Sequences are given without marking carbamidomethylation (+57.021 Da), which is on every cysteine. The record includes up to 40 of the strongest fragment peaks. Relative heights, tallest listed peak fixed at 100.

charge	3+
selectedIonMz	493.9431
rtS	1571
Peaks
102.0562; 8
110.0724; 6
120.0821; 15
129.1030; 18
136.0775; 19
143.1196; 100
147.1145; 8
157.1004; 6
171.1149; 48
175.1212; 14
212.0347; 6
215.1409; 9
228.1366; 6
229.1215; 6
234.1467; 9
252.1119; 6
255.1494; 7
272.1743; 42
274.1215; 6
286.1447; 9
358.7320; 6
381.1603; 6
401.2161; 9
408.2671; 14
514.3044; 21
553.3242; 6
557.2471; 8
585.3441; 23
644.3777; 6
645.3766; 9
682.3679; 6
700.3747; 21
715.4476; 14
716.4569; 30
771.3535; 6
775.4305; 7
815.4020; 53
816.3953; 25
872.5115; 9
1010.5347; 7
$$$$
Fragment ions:
m/z 175.12: y1 +R
m/z 553.32: y5
m/z 682.37: y6 +E
m/z 1010.53: y10
m/z 171.11: b2 +IG
m/z 143.12: a2
m/z 102.06: immonium E
m/z 110.07: immonium H
Matches:
#1 IGVEAGGTLELHGAR: leaning, 70%
#2 anything else: doubtful, 30%
Precursor neutral mass: 1478.807 Da

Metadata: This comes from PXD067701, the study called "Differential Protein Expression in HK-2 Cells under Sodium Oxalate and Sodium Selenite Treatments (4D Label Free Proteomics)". Sample: Homo sapiens. The peptides result from digestion with trypsin. Fragmentation was carried out by HCD, with Q Exactive as the instrument.